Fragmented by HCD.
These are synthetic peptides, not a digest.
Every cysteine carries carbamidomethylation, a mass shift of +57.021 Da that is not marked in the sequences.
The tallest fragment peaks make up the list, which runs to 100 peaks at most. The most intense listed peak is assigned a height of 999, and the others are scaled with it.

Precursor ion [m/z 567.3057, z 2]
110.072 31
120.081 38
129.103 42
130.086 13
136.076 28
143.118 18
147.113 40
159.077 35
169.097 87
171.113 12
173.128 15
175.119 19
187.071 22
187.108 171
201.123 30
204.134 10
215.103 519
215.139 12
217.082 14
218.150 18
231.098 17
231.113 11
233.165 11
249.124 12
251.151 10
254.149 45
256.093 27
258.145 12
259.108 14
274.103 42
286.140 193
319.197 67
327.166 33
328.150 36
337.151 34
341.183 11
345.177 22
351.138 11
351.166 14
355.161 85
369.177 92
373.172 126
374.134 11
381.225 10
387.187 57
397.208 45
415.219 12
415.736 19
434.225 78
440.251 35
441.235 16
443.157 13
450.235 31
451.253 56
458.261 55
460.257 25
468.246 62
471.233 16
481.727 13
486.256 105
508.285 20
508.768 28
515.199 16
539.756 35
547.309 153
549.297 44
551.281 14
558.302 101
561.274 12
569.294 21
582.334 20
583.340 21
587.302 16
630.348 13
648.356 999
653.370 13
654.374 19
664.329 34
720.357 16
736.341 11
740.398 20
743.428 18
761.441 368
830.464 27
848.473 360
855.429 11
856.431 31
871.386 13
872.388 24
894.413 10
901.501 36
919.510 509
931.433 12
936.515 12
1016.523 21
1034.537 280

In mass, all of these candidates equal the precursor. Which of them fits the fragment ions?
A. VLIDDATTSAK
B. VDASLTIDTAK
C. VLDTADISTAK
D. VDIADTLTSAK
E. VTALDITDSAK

B fits best.

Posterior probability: 99%
Fragment ions: y1-H2O+ = 129.103, y1-NH3+ = 130.086, y1+ = 147.113, AS internal = 159.077, DA internal = 187.071, a2+ = 187.108, y2-NH3+ = 201.123, b2+ = 215.103, LT internal = 215.139, DT internal = 217.082, y2+ = 218.150, DAS-H2O internal = 256.093, a3+ = 258.145, DAS internal = 274.103, b3+ = 286.140, y3+ = 319.197, a4+ = 345.177, b4-H2O+ = 355.161, b4+ = 373.172, y7++ = 381.225, DASL internal = 387.187, y8-H2O++ = 415.736, y4+ = 434.225, y9-H2O++ = 451.253, a5+ = 458.261, y9++ = 460.257, b5-H2O+ = 468.246, b5+ = 486.256, y10-H2O++ = 508.768, y5+ = 547.309, precursor-H2O++ = 558.302, b6-H2O+ = 569.294, b6+ = 587.302, y6-H2O+ = 630.348, y6+ = 648.356, y7-H2O+ = 743.428, y7+ = 761.441, y8-H2O+ = 830.464, y8+ = 848.473, y9-H2O+ = 901.501, y9+ = 919.510, y10-H2O+ = 1016.523, y10+ = 1034.537